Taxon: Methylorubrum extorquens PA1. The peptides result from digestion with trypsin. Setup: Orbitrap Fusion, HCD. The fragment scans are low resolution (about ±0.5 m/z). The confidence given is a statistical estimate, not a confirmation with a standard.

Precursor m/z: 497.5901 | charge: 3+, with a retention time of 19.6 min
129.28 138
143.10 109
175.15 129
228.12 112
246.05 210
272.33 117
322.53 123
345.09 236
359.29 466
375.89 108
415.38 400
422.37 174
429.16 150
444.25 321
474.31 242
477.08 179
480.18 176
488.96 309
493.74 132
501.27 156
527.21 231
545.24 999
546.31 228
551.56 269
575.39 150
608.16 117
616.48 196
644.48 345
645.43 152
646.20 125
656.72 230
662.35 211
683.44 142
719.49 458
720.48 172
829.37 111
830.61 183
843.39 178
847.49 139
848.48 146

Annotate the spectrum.
mz,ion
175.15,y1+
246.05,y2+
359.29,y3+
474.31,y4+
575.39,y5+
662.35,y6+
719.49,y7+
847.49,y8+
444.25,b4+
545.24,b5+
644.48,b6+
829.37,b8+
415.38,b8++
527.21,b5-H2O+
546.31,b5+ isotope
645.43,b6+ isotope
720.48,y7+ isotope

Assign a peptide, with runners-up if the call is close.
RTADTVQGSTDLAR, probability 99%

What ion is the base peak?
The peak at m/z 545.24 is assigned to b5+, which represents the first 5 residues (RTADT), charge 1+.

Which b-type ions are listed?
b4, b5, b6 and b8.